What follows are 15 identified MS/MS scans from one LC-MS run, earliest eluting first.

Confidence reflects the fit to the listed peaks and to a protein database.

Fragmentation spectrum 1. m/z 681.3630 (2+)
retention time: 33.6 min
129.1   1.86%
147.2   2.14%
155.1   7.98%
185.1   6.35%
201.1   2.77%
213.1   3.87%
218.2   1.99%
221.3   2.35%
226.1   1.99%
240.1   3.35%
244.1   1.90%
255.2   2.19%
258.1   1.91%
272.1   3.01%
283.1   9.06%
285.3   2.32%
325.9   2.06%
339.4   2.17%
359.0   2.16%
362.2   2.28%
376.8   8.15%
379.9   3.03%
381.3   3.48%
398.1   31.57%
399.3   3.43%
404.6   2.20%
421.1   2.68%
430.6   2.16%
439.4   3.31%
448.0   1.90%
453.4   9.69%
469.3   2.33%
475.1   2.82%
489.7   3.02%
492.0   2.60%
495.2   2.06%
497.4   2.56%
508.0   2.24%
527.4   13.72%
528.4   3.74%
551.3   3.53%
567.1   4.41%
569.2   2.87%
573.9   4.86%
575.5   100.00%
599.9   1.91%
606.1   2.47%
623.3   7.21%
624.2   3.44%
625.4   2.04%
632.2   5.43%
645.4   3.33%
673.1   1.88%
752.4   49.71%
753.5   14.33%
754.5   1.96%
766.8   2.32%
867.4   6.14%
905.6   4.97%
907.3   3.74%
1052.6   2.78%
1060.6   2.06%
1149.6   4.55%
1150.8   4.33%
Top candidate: LVPGQDPGAPASPR (0.99)
PTMs: none
Calculated mass: 1360.7099 Da
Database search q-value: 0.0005
Order not shown by the fragments: L1-V2, G4-Q5, P7-A9, P10-A11, P13-R14
Peak annotations: a2+ 185.1 | b2+ 213.1 | y2-NH3+ 255.2 | y2+ 272.1 | y3+ 359.0 | y8++ 376.8 | b5+ 495.2 | y5+ 527.4 | y5+ 13C 528.4 | y12++ 575.5 | y8+ 752.4 | y8+ 13C 753.5 | y9+ 867.4 | y11+ 1052.6 | y12+ 1149.6

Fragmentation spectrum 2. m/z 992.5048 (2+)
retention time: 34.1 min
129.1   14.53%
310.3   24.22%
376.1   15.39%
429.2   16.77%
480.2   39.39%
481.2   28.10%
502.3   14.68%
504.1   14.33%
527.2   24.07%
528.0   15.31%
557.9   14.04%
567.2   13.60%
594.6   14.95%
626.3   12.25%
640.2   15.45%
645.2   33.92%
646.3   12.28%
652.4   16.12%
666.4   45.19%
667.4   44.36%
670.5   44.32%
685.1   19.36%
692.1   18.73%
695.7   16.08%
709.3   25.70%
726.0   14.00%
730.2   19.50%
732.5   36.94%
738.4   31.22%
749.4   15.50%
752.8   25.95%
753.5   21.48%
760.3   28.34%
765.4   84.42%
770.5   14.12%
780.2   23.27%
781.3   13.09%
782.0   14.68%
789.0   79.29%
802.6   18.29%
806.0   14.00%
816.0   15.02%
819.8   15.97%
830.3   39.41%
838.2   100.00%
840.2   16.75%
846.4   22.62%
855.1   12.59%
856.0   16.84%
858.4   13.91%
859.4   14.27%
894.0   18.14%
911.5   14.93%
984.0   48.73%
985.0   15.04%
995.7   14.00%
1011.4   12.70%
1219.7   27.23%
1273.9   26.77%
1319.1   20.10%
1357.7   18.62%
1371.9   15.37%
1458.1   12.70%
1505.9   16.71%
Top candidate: FQGGHNAGHTLVVGEAVYK (0.90)
PTMs: none
Calculated mass: 1982.9963 Da
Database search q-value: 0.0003
Order not shown by the fragments: F1-Q2, G3-H5, N6-V12, G14-E15, A16-V17, Y18-K19
Peak annotations: y1-H2O+ 129.1 | y2+ 310.3 | y4+ 480.2 | b5+ 527.2 | y6+ 666.4 | y7+ 765.4 | b17++ 838.2 | y17++ 855.1 | prec-H2O++ 984.0 | b12+ 1219.7 | b14-H2O+ 1357.7

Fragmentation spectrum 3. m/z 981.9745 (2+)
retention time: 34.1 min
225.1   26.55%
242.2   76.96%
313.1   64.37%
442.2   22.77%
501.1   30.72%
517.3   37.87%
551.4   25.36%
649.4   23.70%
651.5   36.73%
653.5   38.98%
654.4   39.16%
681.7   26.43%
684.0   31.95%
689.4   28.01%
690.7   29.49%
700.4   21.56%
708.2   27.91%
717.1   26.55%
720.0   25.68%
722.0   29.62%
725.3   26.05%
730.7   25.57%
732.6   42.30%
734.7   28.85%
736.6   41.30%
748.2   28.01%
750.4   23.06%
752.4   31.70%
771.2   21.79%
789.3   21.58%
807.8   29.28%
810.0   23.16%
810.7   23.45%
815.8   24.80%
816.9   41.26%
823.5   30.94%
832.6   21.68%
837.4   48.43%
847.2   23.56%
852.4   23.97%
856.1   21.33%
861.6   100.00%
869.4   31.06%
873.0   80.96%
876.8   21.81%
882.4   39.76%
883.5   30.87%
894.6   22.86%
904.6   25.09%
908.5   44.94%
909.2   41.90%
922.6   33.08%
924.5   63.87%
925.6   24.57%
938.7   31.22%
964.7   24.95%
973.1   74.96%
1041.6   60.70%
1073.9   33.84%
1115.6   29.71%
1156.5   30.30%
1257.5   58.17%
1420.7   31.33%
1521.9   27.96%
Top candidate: LQAETYTDGSTAAHKVAAE (0.99)
PTMs: none
Calculated mass: 1961.9330 Da
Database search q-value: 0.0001
Order not shown by the fragments: L1-Q2, G9-A12, K15-V16
Peak annotations: b2-NH3+ 225.1 | b2+ 242.2 | b3+ 313.1 | b4+ 442.2 | y5+ 517.3 | y6+ 654.4 | b6-NH3+ 689.4 | y7+ 725.3 | b7-H2O+ 789.3 | b16++ 837.4 | y17-H2O++ 852.4 | y17++ 861.6 | b17++ 873.0 | a8+ 894.6 | b8-H2O+ 904.6 | b18++ 908.5 | b8+ 922.6 | prec-H2O++ 973.1 | y11+ 1041.6 | y12+ 1156.5 | y13+ 1257.5 | y14+ 1420.7 | y15+ 1521.9

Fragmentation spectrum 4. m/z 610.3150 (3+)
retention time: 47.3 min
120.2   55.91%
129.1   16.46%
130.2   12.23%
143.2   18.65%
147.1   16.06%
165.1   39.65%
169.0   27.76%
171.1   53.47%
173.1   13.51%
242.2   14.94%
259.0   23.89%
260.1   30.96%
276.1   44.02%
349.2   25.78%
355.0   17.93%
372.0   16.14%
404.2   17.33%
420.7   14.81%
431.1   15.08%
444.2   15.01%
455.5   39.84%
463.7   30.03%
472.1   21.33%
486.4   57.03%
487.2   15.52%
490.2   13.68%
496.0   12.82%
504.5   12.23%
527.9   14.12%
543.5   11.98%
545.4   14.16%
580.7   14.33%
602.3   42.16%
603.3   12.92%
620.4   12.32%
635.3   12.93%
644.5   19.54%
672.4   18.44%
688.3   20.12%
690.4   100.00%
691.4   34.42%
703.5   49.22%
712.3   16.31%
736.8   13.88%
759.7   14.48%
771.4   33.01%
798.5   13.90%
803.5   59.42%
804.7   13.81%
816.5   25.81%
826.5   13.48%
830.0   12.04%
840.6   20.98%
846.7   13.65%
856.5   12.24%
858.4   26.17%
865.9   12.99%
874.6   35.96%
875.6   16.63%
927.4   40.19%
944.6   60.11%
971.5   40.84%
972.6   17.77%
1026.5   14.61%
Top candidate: VAEKDGGNSPAISLDDIK (0.99)
PTMs: none
Calculated mass: 1827.9214 Da
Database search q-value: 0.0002
Order not shown by the fragments: V1-A2, E3-N8
Peak annotations: y1-H2O+ 129.1 | a2+ 143.2 | y1+ 147.1 | b2+ 171.1 | y2-H2O+ 242.2 | y2+ 260.1 | b9-H2O++ 420.7 | y9++ 486.4 | y4+ 490.2 | y5+ 603.3 | y6-H2O+ 672.4 | y6+ 690.4 | y6+ 13C 691.4 | b8+ 771.4 | y7+ 803.5 | y16++ 830.0 | y8-H2O+ or y17-H2O++ 856.5 | b9+ 858.4 | y8+ 874.6 | y8+ 13C 875.6 | y9+ 971.5 | y9+ 13C 972.6 | b11+ 1026.5

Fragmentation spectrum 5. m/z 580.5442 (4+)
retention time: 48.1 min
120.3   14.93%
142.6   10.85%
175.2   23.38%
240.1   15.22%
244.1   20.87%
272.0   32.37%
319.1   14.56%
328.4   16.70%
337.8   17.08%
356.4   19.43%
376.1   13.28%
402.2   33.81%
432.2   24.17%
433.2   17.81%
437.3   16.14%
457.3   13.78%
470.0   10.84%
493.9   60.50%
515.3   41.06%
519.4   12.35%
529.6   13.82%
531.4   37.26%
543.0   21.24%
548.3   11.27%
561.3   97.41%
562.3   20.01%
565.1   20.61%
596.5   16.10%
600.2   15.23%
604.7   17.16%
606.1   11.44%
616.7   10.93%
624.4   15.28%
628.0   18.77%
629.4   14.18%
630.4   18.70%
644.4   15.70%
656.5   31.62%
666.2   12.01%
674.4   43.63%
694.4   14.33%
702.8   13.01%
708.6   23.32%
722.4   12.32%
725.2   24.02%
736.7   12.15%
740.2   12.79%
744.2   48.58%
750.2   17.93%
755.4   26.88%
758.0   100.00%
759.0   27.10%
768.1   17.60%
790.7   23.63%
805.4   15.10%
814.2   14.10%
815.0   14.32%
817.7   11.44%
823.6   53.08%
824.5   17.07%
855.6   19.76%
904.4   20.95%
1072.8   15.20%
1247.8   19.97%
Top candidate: MRNIPQEQIHPAVMIEC[+57.0215]PR (0.99)
PTMs: carbamidomethylation on C17
Calculated mass: 2318.1446 Da
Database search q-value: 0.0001
Order not shown by the fragments: M1-N3, P5-Q6, E7-H10, P11-A12
Peak annotations: y1+ 175.2 | y2+ 272.0 | y5++ 337.8 | b3+ 402.2 | y3+ 432.2 | b4+ 515.3 | y4+ 561.3 | y4+ 13C 562.3 | b10++ 624.4 | y5+ 674.4 | b12++ 708.6 | b6-H2O+ 722.4 | b13++ 758.0 | y13++ 790.7 | y6+ 805.4 | b14++ 823.6 | y7+ 904.4 | b10+ 1247.8

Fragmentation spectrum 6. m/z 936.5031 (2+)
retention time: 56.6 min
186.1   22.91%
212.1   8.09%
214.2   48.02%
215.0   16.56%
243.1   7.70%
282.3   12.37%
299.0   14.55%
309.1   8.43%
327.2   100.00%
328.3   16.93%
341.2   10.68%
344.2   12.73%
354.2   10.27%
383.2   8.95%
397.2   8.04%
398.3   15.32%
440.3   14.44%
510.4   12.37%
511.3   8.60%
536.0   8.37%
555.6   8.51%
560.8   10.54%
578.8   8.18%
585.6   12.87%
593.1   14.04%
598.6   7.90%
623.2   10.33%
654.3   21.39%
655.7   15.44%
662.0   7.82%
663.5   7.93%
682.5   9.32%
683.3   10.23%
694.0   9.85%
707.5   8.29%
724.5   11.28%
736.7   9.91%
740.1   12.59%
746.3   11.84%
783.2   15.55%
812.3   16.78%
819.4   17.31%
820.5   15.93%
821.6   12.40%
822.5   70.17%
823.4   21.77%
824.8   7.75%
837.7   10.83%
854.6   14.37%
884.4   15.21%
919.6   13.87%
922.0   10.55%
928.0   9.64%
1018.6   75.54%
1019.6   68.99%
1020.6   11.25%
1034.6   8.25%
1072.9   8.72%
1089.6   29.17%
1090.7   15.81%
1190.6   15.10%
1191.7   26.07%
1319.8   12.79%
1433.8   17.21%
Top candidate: NVLINQTAPVPAGSYTAR (0.99)
PTMs: none
Calculated mass: 1870.9901 Da
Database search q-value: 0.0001
Order not shown by the fragments: N1-V2, N5-Q6, P9-V10, P11-A12, G13-S14, Y15-R18
Peak annotations: a2+ 186.1 | b2+ 214.2 | b3+ 327.2 | b4+ 440.3 | y4+ 510.4 | y6+ 654.3 | b6+ 682.5 | y8+ 822.5 | y8+ 13C 823.4 | b8+ 854.6 | y10+ 1018.6 | y11+ 1089.6 | y11+ 13C 1090.7 | y12+ 1190.6

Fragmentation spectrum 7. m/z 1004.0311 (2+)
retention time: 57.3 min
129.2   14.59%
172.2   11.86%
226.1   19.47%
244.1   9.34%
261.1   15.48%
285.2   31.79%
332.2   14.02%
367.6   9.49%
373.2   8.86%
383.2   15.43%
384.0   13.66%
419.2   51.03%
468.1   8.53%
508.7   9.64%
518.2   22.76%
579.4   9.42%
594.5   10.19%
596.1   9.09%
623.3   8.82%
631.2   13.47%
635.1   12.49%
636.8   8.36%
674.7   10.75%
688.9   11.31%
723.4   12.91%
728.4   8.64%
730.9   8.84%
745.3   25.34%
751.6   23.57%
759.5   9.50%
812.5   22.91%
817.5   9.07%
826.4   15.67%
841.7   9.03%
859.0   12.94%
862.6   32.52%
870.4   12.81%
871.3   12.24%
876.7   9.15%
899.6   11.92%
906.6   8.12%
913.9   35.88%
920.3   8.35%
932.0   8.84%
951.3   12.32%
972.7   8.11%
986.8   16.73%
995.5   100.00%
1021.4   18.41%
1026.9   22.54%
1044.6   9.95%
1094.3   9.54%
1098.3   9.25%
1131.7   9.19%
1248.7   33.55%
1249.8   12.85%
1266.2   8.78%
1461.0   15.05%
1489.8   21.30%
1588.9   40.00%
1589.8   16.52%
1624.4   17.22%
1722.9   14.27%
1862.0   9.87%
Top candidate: NGIVYTLDRTDGALVSANK (0.99)
PTMs: none
Calculated mass: 2006.0433 Da
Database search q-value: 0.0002
Order not shown by the fragments: N1-G2, T6-D8, R9-D11, G12-A13, N18-K19
Peak annotations: y1-H2O+ 129.2 | b2+ 172.2 | y2-NH3+ 244.1 | y2+ 261.1 | b3+ 285.2 | y3+ 332.2 | y4+ 419.2 | y5+ 518.2 | b13++ 688.9 | y14++ 730.9 | y8+ 759.5 | y15++ 812.5 | y11+ 1131.7 | b11+ 1248.7 | b11+ 13C 1249.8 | b14+ 1489.8 | b15+ 1588.9 | b15+ 13C 1589.8 | y16+ 1722.9

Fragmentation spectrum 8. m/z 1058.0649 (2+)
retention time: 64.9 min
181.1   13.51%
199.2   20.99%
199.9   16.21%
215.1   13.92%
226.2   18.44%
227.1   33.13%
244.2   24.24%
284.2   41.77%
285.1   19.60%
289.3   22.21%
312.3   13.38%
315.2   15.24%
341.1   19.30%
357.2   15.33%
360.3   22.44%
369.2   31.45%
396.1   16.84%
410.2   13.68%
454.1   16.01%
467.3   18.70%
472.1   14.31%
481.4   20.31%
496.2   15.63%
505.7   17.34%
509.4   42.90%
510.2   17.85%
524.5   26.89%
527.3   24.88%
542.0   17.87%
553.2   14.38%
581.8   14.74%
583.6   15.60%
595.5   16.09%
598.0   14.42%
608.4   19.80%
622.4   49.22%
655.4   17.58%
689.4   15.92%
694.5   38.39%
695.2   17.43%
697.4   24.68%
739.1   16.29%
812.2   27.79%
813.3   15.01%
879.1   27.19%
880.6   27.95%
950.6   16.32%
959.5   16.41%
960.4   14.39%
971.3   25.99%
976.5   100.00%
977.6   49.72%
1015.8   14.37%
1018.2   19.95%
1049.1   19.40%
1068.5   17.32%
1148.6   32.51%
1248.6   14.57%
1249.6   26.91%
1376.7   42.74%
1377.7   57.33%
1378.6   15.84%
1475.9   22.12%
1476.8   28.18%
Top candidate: IIGIGSVVGATGNPGQGNYAAAK (0.99)
PTMs: none
Calculated mass: 2114.1120 Da
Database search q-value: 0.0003
Order not shown by the fragments: I4-V7, G9-A10, T11-N13, P14-Q16, G17-Y19, A21-K23
Peak annotations: a2+ 199.2 | b2+ 227.1 | b3+ 284.2 | y3+ 289.3 | y4+ 360.3 | b7-H2O+ 622.4 | y7+ 694.5 | b11-H2O+ 950.6 | y10-NH3+ 959.5 | y10+ 976.5 | y10+ 13C 977.6 | prec-H2O++ 1049.1 | y13+ 1248.6 | y15+ 1376.7 | y16+ 1475.9

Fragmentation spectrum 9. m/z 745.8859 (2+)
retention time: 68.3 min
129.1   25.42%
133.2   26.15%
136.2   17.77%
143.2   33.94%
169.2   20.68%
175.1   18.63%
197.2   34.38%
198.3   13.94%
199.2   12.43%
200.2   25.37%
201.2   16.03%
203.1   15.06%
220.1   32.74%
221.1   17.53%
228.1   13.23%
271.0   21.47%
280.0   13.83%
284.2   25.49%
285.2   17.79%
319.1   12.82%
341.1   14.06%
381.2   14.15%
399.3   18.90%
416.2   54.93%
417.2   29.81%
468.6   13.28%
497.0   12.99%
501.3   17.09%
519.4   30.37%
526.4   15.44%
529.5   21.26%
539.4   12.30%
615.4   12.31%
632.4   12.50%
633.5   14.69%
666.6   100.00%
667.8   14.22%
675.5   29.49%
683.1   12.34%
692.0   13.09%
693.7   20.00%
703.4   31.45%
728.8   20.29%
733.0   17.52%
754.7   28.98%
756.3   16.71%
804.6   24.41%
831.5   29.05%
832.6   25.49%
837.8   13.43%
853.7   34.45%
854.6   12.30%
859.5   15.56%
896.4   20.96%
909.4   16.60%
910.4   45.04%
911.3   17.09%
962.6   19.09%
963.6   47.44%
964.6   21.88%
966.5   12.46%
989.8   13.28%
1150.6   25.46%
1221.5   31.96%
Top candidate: GIGTSLMQASLDAAR (0.90)
PTMs: none
Calculated mass: 1489.7559 Da
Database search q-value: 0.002
Order not shown by the fragments: G1-G3, T4-S5, S10-A14
Peak annotations: a2+ 143.2 | y1+ 175.1 | a3+ 200.2 | b3+ 228.1 | b5+ 416.2 | a6+ 501.3 | b6+ or y10-H2O++ 529.5 | y6+ 632.4 | y7+ 703.4 | y8+ 831.5 | b9+ 859.5 | y9+ 962.6

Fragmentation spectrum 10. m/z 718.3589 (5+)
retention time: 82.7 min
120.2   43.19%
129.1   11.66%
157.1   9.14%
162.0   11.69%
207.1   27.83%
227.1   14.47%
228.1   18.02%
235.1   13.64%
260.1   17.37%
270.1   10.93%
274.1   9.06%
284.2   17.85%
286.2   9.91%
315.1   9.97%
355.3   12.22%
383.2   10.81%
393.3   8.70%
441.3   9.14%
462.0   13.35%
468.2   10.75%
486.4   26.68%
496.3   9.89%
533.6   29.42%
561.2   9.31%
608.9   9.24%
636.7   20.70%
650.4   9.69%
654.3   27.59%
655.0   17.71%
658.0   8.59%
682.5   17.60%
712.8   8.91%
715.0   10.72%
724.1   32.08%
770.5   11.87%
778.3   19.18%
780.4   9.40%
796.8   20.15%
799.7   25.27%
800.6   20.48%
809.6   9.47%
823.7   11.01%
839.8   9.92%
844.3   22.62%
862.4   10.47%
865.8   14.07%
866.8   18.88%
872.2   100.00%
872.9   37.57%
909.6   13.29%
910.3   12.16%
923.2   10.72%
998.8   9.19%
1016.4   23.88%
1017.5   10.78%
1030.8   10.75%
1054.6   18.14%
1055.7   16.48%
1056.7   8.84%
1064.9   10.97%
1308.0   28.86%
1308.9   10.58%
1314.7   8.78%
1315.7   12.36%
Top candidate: FSGTSPDGLLPETVEHEGHPWFIGVQFHPELK (0.90)
PTMs: none
Calculated mass: 3586.7521 Da
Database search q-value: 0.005
Order not shown by the fragments: F1-S2, G3-T4, S5-L9, P11-H19, P20-W21, F22-I23, G24-Q26, F27-H28, P29-E30, L31-K32
Peak annotations: immonium F 120.2 | y1-H2O+ 129.1 | a2+ 207.1 | b2+ 235.1 | y2+ 260.1 | b3-H2O+ 274.1 | b4+ 393.3 | y4-H2O+ 468.2 | y4+ 486.4 | y11++ 658.0 | prec-H2O^5 715.0 | y6+ 770.5 | y13++ 799.7 | b9-H2O+ 844.3 | b9+ 862.4 | y22+++ 872.2 | y23+++ 909.6 | y9+ 1054.6 | y11+ 1314.7

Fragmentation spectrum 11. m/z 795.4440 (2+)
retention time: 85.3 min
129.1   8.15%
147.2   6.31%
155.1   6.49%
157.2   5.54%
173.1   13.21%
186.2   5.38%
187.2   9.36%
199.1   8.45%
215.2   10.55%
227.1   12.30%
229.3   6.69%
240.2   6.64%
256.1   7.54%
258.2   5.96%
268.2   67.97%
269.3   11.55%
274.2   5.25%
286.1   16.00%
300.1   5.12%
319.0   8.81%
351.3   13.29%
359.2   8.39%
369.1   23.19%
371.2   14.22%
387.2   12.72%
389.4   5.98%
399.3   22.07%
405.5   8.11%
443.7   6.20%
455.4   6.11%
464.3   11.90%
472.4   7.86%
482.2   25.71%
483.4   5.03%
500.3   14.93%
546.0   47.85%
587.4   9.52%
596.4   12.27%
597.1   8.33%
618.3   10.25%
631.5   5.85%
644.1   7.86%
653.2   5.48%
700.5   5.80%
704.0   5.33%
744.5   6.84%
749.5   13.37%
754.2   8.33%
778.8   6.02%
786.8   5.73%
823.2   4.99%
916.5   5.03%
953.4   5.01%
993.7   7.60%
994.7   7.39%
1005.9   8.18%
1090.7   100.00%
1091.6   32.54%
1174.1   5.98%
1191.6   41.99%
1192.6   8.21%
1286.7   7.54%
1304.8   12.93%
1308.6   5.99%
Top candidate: ATILTPDEYLGGVLK (0.99)
PTMs: none
Calculated mass: 1588.8712 Da
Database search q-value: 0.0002
Order not shown by the fragments: A1-T2, P6-E8, Y9-G12, V13-L14
Peak annotations: y1-H2O+ 129.1 | y1+ 147.2 | b2-H2O+ 155.1 | b2+ 173.1 | a3+ 258.2 | b3-H2O+ 268.2 | b3+ 286.1 | y3+ 359.2 | b4+ 399.3 | y5-H2O+ 455.4 | a5+ 472.4 | b5-H2O+ 482.2 | b5+ 500.3 | y10++ 546.0 | y11-H2O++ 587.4 | y11++ 596.4 | y13-H2O++ 700.5 | y7+ 749.5 | y10+ 1090.7 | y10+ 13C 1091.6 | y11+ 1191.6 | y11+ 13C 1192.6 | y12-H2O+ 1286.7 | y12+ 1304.8

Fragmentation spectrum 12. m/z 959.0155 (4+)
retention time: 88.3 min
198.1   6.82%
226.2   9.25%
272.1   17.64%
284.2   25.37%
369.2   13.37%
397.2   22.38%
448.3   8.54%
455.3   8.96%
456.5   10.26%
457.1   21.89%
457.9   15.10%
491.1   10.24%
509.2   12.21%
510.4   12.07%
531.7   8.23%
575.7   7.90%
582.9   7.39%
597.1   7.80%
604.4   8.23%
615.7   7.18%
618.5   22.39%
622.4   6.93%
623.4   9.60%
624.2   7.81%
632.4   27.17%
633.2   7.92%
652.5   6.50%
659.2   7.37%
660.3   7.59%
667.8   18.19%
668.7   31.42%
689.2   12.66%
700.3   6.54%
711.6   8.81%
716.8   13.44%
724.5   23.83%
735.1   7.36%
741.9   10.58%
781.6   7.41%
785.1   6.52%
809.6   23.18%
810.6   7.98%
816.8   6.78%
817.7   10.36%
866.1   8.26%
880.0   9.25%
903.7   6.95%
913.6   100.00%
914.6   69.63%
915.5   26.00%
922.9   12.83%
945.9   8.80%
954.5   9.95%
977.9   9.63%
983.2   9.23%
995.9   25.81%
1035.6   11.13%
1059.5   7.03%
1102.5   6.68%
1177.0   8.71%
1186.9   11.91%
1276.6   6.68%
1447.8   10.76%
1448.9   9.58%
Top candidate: VRPQNTLPTANAALPADIPGAPADPLASTVPQMTAIPR (0.90)
PTMs: none
Calculated mass: 3832.0305 Da
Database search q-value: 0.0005
Order not shown by the fragments: V1-L7, P8-N11, P15-D17, P19-D24, P25-V30, P31-T34, A35-I36, P37-R38
Peak annotations: y2+ 272.1 | y4+ 456.5 | b11++ 597.1 | b12++ 632.4 | b13++ 667.8 | b14++ 724.5 | a7+ 781.6 | b7+ 809.6 | b7+ 13C 810.6 | b17++ 866.1 | y8+ 913.6 | y8+ 13C 914.6 | b18++ 922.9 | prec-H2O++++ 954.5 | y20++ 995.9 | b24++ 1177.0 | b14+ 1447.8 | b14+ 13C 1448.9

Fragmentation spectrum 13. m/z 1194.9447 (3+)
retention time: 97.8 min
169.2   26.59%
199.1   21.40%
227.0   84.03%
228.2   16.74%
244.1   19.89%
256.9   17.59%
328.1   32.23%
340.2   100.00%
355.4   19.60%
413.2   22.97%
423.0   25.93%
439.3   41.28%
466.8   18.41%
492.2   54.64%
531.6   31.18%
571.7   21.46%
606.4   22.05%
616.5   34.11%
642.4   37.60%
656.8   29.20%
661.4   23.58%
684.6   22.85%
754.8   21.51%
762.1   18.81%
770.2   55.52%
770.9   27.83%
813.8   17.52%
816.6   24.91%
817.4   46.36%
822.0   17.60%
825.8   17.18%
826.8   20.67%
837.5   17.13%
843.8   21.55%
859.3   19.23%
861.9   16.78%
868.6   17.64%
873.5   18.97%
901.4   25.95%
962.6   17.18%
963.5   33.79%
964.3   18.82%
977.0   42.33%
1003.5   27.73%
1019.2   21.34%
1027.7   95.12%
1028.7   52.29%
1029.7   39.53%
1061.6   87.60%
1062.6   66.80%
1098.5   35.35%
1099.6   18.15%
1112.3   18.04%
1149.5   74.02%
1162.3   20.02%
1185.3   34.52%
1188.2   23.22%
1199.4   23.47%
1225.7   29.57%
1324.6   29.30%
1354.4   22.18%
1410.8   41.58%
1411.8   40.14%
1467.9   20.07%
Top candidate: HFIFSSTAAVYGEPEIVPVPETLAPNPINPYGR (0.90)
PTMs: none
Calculated mass: 3581.8195 Da
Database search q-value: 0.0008
Order not shown by the fragments: H1-A9, Y11-E13, E15-V19, P20-L23, P25-N26, P27-I28, P30-R33
Peak annotations: y4+ 492.2 | b10++ 531.6 | y5+ 606.4 | b14++ 754.8 | y14++ 770.2 | y7+ 816.6 | b8-H2O+ 873.5 | b9+ 962.6 | y9+ 1027.7 | y9+ 13C 1028.7 | b10+ 1061.6 | b10+ 13C 1062.6 | y10+ 1098.5 | y10+ 13C 1099.6 | b13+ 1410.8 | b13+ 13C 1411.8

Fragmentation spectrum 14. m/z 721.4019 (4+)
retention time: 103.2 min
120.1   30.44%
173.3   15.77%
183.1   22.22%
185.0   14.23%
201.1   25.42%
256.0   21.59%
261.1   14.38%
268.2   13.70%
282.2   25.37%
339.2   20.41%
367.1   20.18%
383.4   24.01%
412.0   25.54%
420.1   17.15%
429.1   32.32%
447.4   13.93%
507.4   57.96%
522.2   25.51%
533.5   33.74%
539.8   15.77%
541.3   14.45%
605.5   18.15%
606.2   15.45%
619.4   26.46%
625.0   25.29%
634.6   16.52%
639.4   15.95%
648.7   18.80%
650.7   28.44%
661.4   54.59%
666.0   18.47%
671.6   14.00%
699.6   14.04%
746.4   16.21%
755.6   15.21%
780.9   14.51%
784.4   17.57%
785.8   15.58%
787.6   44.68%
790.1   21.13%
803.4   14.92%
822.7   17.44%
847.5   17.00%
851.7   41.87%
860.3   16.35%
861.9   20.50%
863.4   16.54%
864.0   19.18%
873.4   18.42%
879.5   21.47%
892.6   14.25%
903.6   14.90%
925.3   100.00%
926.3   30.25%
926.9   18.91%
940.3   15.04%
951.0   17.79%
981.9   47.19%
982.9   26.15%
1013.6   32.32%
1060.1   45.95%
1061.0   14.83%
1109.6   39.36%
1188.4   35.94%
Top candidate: ISVPLGVVGVIFESRPNVTADAGALC[+57.0215]LK (0.90)
PTMs: carbamidomethylation on C26
Calculated mass: 2881.5735 Da
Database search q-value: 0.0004
Order not shown by the fragments: I1-S2, V3-G9, E13-S14, R15-A20, D21-A22, G23-A24, C26-K28
Peak annotations: immonium F 120.1 | b2-H2O+ 183.1 | b2+ 201.1 | b3-H2O+ 282.2 | y3+ 420.1 | y4+ 533.5 | y6+ 661.4 | b14++ 699.6 | b9+ 822.7 | y8+ 847.5 | y16++ 851.7 | b10-H2O+ 903.6 | y17++ 925.3 | y18++ 981.9

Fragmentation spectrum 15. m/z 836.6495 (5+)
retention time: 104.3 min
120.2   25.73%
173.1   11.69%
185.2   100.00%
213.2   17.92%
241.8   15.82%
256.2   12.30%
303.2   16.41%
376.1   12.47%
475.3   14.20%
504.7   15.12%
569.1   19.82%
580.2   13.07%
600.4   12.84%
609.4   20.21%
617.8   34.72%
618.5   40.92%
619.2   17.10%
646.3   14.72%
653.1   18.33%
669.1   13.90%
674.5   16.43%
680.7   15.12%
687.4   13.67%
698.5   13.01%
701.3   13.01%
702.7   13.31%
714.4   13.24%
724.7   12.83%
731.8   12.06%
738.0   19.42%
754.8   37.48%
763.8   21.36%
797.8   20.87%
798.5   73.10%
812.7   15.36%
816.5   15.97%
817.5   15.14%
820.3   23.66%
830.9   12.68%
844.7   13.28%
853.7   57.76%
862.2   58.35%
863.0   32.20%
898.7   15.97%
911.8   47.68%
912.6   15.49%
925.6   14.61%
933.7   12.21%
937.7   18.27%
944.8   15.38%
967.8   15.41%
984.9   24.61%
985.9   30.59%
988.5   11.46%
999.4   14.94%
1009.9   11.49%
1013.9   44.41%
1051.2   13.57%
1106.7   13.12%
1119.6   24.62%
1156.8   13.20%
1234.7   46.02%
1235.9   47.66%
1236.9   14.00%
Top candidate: VITAEEAIALIRENDVLTTTGFVQSC[+57.0215]IPEALHAALEKR (0.90)
PTMs: carbamidomethylation on C26
Calculated mass: 4178.2045 Da
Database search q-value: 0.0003
Order not shown by the fragments: V1-I2, T3-A7, I8-D15, V16-F22, Q24-S25, P28-A30, L31-H32, A33-E36, K37-R38
Peak annotations: immonium F 120.2 | a2+ 185.2 | b2+ 213.2 | y2+ 303.2 | y11++ 617.8 | y12++ 674.5 | y6+ 687.4 | b7+ 714.4 | y13++ 754.8 | b15++ 820.3 | y15++ 862.2 | y16++ 911.8 | y8+ 937.7 | y10-H2O+ 1119.6 | y11+ 1234.7

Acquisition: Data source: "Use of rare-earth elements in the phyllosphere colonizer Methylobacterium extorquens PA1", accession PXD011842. Sample source (organism): Methylorubrum extorquens PA1. Proteins were digested with trypsin. Fragmentation was carried out by HCD, with Orbitrap Fusion as the instrument. Fragment tolerance: 0.5 m/z.